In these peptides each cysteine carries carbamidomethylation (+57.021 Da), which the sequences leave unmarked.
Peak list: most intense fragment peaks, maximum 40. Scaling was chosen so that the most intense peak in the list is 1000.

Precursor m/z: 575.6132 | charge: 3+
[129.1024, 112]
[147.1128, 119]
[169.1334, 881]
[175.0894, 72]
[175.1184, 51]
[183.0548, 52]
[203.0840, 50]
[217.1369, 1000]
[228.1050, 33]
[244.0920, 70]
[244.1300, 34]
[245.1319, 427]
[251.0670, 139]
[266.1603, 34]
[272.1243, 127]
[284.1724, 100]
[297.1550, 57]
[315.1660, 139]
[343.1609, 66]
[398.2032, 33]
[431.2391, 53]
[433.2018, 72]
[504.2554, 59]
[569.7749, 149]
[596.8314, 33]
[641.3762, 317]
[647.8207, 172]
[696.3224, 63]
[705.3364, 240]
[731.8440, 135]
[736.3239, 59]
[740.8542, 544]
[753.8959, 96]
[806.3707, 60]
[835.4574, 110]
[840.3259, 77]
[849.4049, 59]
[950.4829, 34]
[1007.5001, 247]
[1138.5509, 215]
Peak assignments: 147.1128 y(1) +K, 284.1724 y(2) +H, 431.2391 y(3) +F, 641.3762 y(5) +PL, 835.4574 y(7) +GH, 950.4829 y(8) +D, 1007.5001 y(9) +G, 504.2554 y(9)(2+), 1138.5509 y(10) +M, 569.7749 y(10)(2+), 647.8207 y(12)(2+) +GV, 705.3364 y(13)(2+) +N[Deamidated], 740.8542 y(14)(2+) +A, 806.3707 y(15)(2+) +M, 245.1319 b(2) +LM, 129.1024 y(1)-H2O, 266.1603 y(2)-H2O, 696.3224 y(13)-H2O(2+), 731.8440 y(14)-H2O(2+), 217.1369 a(2), 175.0894 internal-MA-CO, 203.0840 internal-MA, 244.0920 internal-AN[Deamidated]G, 272.1243 internal-N[Deamidated]GV, 343.1609 internal-AN[Deamidated]GV
Peptide candidates:
1) LMAN[Deamidated]GVMGDGHPLFHK: 0.99
Formula: C76H117N21O21S2; Monoisotopic mass: 1723.8174 Da; Precursor error: +0.2 ppm; Bond coverage: 12 of 15; From protein: Chromodomain-helicase-DNA-binding protein 8 (CHD8, Q9HCK8); Residues: 2270-2285; Species: Homo sapiens; Measured neutral mass: 1723.818 Da; Residues the ladder does not order: G5-V6, G10-H11, P12-L13

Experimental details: The sample comes from Homo sapiens. Sample conditions: strain: U2OS; extract: His10-SUMO-2 conjugate purification (denaturing). Cleaved with trypsin. Ion dissociation was performed by HCD.